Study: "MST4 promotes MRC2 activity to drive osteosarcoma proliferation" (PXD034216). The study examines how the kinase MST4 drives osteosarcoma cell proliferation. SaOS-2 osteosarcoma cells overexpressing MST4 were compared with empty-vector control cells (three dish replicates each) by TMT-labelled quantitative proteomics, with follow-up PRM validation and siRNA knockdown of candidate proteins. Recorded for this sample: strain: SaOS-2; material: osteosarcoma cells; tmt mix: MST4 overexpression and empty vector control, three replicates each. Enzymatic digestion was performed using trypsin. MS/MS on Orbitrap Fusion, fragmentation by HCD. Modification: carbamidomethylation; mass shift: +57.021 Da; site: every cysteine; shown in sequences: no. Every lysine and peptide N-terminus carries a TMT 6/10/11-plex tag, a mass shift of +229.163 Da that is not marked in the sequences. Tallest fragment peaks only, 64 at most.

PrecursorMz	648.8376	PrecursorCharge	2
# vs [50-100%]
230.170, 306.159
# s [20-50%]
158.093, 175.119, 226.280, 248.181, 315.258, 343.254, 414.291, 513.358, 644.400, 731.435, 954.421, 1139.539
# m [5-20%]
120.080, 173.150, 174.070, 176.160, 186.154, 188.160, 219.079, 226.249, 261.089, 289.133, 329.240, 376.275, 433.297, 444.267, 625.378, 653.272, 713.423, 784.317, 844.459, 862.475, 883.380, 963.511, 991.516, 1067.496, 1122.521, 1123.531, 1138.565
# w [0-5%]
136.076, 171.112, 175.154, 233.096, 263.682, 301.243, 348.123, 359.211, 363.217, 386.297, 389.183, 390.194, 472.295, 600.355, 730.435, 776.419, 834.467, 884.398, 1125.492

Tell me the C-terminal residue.
Arginine, i.e. R.

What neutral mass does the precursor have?
M = (m/z − 1.00728) × 2 = 1295.661 Da.

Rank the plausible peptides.
LAVMSMEMR
How sure: secure

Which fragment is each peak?
230.170 is cleaved tag; 306.159 is y2; 175.119 is y1; 731.435 is b5; 414.291 is b2; 513.358 is b3; 343.254 is b1; 954.421 is y8; 315.258 is a1; 644.400 is b4; 158.093 is y1-NH3; 991.516 is b7; 289.133 is y2-NH3; 713.423 is b5-H2O; 862.475 is b6; 784.317 is y6; 883.380 is y7; 653.272 is y5; 261.089 is int. ME; 219.079 is int. MS; 844.459 is b6-H2O; 348.123 is int. SME; 389.183 is int. AVMS; 233.096 is int. ME-CO; 386.297 is a2; 171.112 is int. AV